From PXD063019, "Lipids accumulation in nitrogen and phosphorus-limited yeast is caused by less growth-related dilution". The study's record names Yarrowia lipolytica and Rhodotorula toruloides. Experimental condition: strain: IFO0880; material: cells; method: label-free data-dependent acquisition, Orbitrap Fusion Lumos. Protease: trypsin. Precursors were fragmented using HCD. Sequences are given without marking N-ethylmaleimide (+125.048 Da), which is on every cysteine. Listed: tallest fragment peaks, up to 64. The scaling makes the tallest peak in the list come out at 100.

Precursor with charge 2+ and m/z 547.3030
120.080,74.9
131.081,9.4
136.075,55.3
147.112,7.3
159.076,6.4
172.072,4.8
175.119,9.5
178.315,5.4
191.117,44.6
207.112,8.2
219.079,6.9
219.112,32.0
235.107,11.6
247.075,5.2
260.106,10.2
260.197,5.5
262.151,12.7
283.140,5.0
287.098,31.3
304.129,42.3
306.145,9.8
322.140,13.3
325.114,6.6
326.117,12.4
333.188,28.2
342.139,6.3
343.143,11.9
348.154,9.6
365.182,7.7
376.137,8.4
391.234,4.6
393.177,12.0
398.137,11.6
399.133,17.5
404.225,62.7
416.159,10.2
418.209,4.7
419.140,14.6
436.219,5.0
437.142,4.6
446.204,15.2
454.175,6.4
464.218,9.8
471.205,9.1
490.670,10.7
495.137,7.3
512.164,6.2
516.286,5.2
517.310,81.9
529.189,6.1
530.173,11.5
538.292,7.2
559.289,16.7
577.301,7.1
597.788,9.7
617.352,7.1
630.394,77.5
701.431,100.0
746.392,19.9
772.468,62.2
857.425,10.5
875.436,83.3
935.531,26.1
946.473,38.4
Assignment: GTYAALLAASR, 99%
Mods: none; Molecular formula: C48H80N14O15; Calculated mass: 1092.5928 Da; Intensity explained: 54%; Residues the ladder does not order: G1-T2
Peak assignments: y7 (701.431) | y5 (517.310) | y6 (630.394) | y4 (404.225) | y8 (772.468) | imm(Y) (136.075) | b3-18 (304.129) | y3 (333.188) | y9 (935.531) | b6-18 (559.289) | b5-18 (446.204) | b3 (322.140) | y2 (262.151) | b4 (393.177) | internal YA (235.107) | b5 (464.218) | internal YAA (306.145) | y1 (175.119) | a2 (131.081) | internal YA-28 (207.112) | a4 (365.182) | b6 (577.301) | b2 (159.076) | a5 (436.219)
Probably mixed in: FAEEDELLK (2+, m/z 547.27): y1 (147.112) | b2 (219.112) | y2 (260.197) | b3 (348.154) | y5 (617.352) | y6 (746.392) | y7 (875.436) | y8 (946.473)